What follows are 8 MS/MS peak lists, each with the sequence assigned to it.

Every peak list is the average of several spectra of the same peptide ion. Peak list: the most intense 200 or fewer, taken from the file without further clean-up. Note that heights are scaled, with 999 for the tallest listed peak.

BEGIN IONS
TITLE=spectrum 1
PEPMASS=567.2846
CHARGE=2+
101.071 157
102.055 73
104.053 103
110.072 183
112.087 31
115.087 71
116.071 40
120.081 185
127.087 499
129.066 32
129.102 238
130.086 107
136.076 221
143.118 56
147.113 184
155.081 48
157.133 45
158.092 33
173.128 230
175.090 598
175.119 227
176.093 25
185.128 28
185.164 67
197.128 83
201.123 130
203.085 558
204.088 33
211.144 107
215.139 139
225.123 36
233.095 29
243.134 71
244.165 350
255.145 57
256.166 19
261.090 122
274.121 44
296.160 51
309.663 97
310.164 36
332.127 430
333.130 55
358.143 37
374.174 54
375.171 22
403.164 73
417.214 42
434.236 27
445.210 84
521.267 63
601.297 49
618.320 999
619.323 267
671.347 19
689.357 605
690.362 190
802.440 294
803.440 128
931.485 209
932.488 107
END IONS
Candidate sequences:
#1 AMEIAPSTASR	99%
Fragment assignments: 102.055 = imm(E), 104.053 = imm(M), 112.087 = imm(R-17), 157.133 = int. IA-28, 158.092 = y1-17, 175.090 = a2, 175.119 = y1, 176.093 = a2 M+1, 185.128 = int. IA, 203.085 = b2, 204.088 = b2 M+1, 215.139 = int. EI-28, 225.123 = int. EI-18, 233.095 = int. ME-28, 243.134 = int. EI, 261.090 = int. ME, 309.663 = y6(2+), 310.164 = y6(2+) M+1, 332.127 = b3, 333.130 = b3 M+1, 374.174 = int. MEI, 375.171 = int. MEI M+1, 417.214 = a4, 434.236 = y4, 445.210 = b4, 521.267 = y5, 601.297 = y6-17, 618.320 = y6, 619.323 = y6 M+1, 671.347 = y7-18, 689.357 = y7, 690.362 = y7 M+1, 802.440 = y8, 803.440 = y8 M+1, 931.485 = y9, 932.488 = y9 M+1

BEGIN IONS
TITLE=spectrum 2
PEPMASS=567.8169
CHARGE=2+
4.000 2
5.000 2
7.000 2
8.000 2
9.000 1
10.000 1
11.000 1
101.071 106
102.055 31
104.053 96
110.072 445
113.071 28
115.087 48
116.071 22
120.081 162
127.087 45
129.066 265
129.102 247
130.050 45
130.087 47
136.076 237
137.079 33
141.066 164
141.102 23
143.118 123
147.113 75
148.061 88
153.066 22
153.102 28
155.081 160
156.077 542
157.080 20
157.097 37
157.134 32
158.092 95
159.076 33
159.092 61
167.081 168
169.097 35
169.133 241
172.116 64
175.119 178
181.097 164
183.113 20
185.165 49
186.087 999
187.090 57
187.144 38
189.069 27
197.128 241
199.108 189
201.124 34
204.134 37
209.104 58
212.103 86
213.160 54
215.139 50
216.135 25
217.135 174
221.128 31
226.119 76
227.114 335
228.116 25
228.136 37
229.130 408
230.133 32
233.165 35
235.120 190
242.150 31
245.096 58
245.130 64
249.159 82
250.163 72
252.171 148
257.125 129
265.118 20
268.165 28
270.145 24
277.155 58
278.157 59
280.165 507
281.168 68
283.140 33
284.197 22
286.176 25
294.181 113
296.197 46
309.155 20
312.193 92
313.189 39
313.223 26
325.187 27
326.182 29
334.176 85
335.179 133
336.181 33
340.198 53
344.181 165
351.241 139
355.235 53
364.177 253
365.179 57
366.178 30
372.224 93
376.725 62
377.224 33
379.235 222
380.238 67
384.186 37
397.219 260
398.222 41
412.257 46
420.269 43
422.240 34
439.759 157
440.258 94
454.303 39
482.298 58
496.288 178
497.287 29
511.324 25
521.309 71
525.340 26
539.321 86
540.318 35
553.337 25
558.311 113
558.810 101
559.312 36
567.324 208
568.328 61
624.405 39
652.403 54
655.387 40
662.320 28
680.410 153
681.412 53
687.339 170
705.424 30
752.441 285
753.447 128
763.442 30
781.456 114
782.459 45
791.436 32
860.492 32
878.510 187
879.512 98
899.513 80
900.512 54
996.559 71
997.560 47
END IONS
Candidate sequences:
#1 AGGAPTLAVGIAH	99%
Fragment assignments: 101.071 = a2, 110.072 = imm(H), 129.066 = b2, 156.077 = y1, 157.080 = y1 M+1, 158.092 = a3, 186.087 = b3, 187.090 = b3 M+1, 209.104 = y2-18, 226.119 = int. GAP, 227.114 = y2, 228.116 = y2 M+1, 228.136 = int. AVG, 229.130 = a4, 230.133 = a4 M+1, 242.150 = int. GIA, 257.125 = b4, 268.165 = int. TLA-18, 270.145 = int. APT, 283.140 = int. GGAP, 284.197 = int. LAV, 286.176 = int. TLA, 294.181 = int. PTL-18, 312.193 = int. PTL, 340.198 = y3, 397.219 = y4, 398.222 = y4 M+1, 439.759 = y9(2+), 440.258 = y9(2+) M+1, 482.298 = int. PTLAV, 496.288 = y5, 497.287 = y5 M+1, 539.321 = int. PTLAVG, 540.318 = int. PTLAVG M+1, 680.410 = y7, 681.412 = y7 M+1, 763.442 = y8-18, 781.456 = y8, 782.459 = y8 M+1, 860.492 = y9-18, 878.510 = y9, 879.512 = y9 M+1

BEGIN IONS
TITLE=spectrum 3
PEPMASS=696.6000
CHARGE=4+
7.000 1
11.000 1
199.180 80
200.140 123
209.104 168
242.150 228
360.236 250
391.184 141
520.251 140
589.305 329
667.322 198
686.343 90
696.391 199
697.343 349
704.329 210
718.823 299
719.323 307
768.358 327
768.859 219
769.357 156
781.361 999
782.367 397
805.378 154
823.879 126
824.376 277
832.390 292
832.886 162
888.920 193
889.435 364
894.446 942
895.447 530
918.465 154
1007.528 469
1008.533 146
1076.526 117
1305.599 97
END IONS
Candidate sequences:
#1 AHPDVFNILLQVMDNGTLTDNN(deam)GRK	95%
Fragment assignments: 209.104 = b2, 242.150 = int. LQ, 360.236 = y3, 391.184 = b7(2+), 520.251 = b5, 589.305 = y5, 667.322 = b6, 686.343 = int. PDVFNI, 704.329 = y6, 718.823 = y13(2+), 719.323 = y13(2+) M+1, 768.358 = y14(2+), 768.859 = y14(2+) M+1, 769.357 = y14(2+) M+2, 781.361 = b7, 782.367 = b7 M+1, 805.378 = y7, 823.879 = y15-17(2+), 832.390 = y15(2+), 832.886 = y15(2+) M+1, 888.920 = y16(2+), 889.435 = y16(2+) M+1, 894.446 = b8, 895.447 = b8 M+1, 918.465 = y8, 1007.528 = b9, 1008.533 = b9 M+1, 1076.526 = y10, 1305.599 = y12

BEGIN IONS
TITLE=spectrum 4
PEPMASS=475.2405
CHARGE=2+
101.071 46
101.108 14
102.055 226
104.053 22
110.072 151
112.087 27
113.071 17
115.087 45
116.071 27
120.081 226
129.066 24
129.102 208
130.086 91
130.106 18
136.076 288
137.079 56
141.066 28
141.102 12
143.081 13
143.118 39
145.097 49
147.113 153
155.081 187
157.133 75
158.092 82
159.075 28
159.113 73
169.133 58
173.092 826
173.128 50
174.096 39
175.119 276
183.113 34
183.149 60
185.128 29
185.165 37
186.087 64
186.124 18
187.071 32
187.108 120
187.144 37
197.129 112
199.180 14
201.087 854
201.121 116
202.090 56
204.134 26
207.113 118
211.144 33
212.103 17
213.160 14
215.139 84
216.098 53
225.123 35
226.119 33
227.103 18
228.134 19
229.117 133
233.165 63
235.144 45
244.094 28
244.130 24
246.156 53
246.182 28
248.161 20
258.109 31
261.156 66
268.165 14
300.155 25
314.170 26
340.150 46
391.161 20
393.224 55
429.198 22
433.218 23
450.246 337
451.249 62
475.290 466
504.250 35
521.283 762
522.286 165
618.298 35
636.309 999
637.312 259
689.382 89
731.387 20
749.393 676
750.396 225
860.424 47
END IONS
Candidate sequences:
#1 AEIDAGFAR	99%
Fragment assignments: 101.071 = int. AG-28, 102.055 = imm(E), 112.087 = imm(R-17), 120.081 = imm(F), 129.066 = int. AG, 158.092 = y1-17, 159.075 = int. DA-28, 173.092 = a2, 174.096 = a2 M+1, 175.119 = y1, 187.071 = int. DA, 201.087 = b2, 201.121 = int. ID-28, 202.090 = b2 M+1, 229.117 = int. ID, 244.094 = int. DAG, 246.156 = y2, 300.155 = int. IDA, 314.170 = b3, 391.161 = int. DAGF, 393.224 = y3, 429.198 = b4, 433.218 = y4-17, 450.246 = y4, 451.249 = y4 M+1, 521.283 = y5, 522.286 = y5 M+1, 618.298 = y6-18, 636.309 = y6, 637.312 = y6 M+1, 731.387 = y7-18, 749.393 = y7, 750.396 = y7 M+1, 860.424 = y8-18

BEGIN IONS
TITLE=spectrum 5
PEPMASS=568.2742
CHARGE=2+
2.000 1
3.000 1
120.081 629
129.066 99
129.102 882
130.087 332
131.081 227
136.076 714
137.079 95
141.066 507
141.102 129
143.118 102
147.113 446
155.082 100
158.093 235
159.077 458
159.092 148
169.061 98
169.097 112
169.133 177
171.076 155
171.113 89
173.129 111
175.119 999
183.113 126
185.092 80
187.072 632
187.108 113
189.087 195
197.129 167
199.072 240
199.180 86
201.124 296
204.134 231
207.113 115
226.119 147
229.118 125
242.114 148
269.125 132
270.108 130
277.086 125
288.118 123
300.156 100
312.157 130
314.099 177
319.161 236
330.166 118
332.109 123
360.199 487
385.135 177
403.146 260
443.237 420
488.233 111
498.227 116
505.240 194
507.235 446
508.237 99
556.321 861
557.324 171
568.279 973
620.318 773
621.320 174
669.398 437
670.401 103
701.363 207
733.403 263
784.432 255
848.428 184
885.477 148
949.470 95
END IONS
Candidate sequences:
#1 ADTDILM(ox)GQR	99%
Fragment assignments: 158.093 = y1-17, 159.077 = a2, 169.061 = b2-18, 175.119 = y1, 187.072 = b2, 270.108 = b3-18, 288.118 = b3, 312.157 = int. TDI-18, 314.099 = int. DTD-18, 330.166 = int. TDI, 332.109 = int. DTD, 360.199 = y3, 385.135 = b4-18, 403.146 = b4, 443.237 = y4-64, 507.235 = y4, 508.237 = y4 M+1, 556.321 = y5-64, 557.324 = y5-64 M+1, 568.279 = prec(2+), 620.318 = y5, 621.320 = y5 M+1, 669.398 = y6-64, 670.401 = y6-64 M+1, 733.403 = y6, 784.432 = y7-64, 848.428 = y7, 885.477 = y8-64, 949.470 = y8

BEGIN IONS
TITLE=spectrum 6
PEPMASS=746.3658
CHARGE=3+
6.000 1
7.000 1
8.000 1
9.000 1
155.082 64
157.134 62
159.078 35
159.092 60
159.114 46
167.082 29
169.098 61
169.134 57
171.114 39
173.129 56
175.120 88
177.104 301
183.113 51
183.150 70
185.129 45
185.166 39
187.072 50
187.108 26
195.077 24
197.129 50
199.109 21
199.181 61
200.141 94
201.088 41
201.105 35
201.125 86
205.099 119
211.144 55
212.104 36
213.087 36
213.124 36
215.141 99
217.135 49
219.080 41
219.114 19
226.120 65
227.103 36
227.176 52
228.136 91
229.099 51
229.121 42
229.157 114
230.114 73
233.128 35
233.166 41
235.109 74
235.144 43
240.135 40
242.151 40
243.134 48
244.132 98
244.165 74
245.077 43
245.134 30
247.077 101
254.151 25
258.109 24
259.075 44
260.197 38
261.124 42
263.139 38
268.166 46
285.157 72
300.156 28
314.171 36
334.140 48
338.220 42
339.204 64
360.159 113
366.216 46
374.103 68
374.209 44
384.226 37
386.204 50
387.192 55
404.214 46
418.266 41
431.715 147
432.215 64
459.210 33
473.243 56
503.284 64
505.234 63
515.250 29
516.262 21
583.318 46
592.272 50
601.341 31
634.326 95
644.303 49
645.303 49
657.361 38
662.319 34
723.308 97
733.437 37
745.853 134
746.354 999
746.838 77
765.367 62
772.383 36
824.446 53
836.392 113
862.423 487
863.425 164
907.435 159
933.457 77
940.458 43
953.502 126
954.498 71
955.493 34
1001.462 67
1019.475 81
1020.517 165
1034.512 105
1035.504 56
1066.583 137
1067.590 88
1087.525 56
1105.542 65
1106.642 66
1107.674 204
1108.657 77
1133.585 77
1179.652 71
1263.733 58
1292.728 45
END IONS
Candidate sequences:
#1 ADGGTLFLDELATAPMMVQEK	99%
Fragment assignments: 159.078 = a2, 187.072 = b2, 226.120 = int. ATA-18, 244.132 = int. ATA, 245.134 = int. ATA M+1, 314.171 = int. ELA, 386.204 = y3-18, 387.192 = y3-17, 404.214 = y3, 431.715 = y7(2+), 432.215 = y7(2+) M+1, 459.210 = int. PMMV, 503.284 = y4, 505.234 = int. FLDE, 515.250 = b6, 634.326 = y5, 644.303 = b7-18, 662.319 = b7, 765.367 = y6, 862.423 = y7, 863.425 = y7 M+1, 933.457 = y8, 1001.462 = b10-18, 1019.475 = b10, 1034.512 = y9, 1035.504 = y9 M+1, 1087.525 = y10-18, 1105.542 = y10

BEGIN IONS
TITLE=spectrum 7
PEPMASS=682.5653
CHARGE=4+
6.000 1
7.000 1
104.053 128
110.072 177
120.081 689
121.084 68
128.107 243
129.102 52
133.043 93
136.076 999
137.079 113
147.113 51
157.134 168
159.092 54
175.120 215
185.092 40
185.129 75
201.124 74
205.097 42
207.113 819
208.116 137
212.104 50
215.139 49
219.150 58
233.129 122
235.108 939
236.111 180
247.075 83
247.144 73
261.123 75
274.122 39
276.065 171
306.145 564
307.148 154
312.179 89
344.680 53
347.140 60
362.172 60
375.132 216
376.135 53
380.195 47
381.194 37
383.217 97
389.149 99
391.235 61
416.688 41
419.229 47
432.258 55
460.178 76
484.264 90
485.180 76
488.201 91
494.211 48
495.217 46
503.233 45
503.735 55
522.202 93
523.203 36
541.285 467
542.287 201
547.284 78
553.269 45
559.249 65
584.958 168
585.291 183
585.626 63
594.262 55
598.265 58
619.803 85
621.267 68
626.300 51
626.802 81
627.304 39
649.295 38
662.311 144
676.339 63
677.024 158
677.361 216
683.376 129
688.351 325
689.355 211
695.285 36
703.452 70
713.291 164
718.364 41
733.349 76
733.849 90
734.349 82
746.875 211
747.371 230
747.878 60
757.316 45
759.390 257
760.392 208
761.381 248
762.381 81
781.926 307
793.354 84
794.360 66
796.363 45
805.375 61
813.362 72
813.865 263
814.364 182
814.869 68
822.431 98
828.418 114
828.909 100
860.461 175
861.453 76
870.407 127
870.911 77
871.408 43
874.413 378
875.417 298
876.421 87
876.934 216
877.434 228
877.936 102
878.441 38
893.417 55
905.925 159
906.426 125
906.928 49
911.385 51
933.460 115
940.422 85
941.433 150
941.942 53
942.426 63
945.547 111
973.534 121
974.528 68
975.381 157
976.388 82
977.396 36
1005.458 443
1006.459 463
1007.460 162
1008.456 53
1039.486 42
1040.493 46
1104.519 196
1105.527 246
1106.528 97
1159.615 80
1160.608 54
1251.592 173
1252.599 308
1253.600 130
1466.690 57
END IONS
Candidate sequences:
#1 AM(ox)HELDFDPYGFEWLVVDDKER	99%
Fragment assignments: 104.053 = imm(M), 110.072 = imm(H), 120.081 = imm(F), 121.084 = imm(F) M+1, 136.076 = imm(Y), 137.079 = imm(Y) M+1, 159.092 = imm(W), 175.120 = y1, 380.195 = int. HEL, 432.258 = y3, 485.180 = b4, 488.201 = b8(2+), 495.217 = int. HELD, 547.284 = y4, 584.958 = y14(3+), 585.291 = y14(3+) M+1, 585.626 = y14(3+) M+2, 594.262 = int. PYGFE, 598.265 = b5, 649.295 = b6-64, 662.311 = y5, 695.285 = b6-18, 713.291 = b6, 718.364 = y11(2+), 746.875 = y12(2+), 747.371 = y12(2+) M+1, 747.878 = y12(2+) M+2, 761.381 = y6, 762.381 = y6 M+1, 796.363 = b7-64, 828.418 = y13(2+), 828.909 = y13(2+) M+1, 876.934 = y14(2+), 877.434 = y14(2+) M+1, 877.936 = y14(2+) M+2, 878.441 = y14(2+) M+3, 911.385 = b8-64, 973.534 = y8, 974.528 = y8 M+1, 975.381 = b8, 976.388 = b8 M+1, 977.396 = b8 M+2, 1008.456 = b9-64, 1159.615 = y9, 1160.608 = y9 M+1

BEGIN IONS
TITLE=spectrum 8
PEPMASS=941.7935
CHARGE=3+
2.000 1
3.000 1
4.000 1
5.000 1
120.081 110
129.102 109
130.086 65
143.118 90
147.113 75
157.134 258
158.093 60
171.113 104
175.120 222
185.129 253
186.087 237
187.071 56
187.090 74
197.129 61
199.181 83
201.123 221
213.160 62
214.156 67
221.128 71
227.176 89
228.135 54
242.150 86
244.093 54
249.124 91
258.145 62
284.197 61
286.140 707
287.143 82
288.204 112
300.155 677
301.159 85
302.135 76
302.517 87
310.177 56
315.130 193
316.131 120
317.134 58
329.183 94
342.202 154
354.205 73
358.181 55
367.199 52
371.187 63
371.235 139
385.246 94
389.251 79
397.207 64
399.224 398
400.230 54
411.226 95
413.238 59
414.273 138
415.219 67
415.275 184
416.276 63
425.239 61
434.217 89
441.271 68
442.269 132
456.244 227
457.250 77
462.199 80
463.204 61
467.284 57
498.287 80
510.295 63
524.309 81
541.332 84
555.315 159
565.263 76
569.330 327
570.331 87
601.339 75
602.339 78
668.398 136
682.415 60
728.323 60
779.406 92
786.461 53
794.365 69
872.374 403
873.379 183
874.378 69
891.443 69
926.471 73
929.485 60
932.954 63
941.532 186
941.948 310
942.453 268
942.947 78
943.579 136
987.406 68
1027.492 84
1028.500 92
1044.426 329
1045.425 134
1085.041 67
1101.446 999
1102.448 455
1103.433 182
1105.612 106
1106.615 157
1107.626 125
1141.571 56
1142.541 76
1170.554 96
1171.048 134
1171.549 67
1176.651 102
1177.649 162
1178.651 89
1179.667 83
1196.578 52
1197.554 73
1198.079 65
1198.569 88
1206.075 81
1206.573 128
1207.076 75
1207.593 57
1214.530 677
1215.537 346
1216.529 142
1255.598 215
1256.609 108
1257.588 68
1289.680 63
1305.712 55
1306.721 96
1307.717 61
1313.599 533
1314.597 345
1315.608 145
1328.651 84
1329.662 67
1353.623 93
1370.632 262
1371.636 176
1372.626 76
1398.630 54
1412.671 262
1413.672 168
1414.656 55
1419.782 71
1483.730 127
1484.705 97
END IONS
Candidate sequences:
#1 ALDIAGDIC(cam)IYTNHFHTIEELSYK	90%
Fragment assignments: 120.081 = imm(F), 129.102 = y1-18, 130.086 = y1-17, 147.113 = y1, 157.134 = a2, 185.129 = b2, 300.155 = b3, 301.159 = b3 M+1, 310.177 = y2, 385.246 = a4, 397.207 = y3, 413.238 = b4, 510.295 = y4, 891.443 = y14(2+), 1028.500 = b18(2+), 1170.554 = y19(2+), 1171.048 = y19(2+) M+1, 1171.549 = y19(2+) M+2, 1197.554 = y20-17(2+), 1206.075 = y20(2+), 1206.573 = y20(2+) M+1, 1207.076 = y20(2+) M+2, 1207.593 = y20(2+) M+3, 1257.588 = b22(2+)

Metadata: Sample organism: Escherichia coli. Peptide fragmentation: HCD.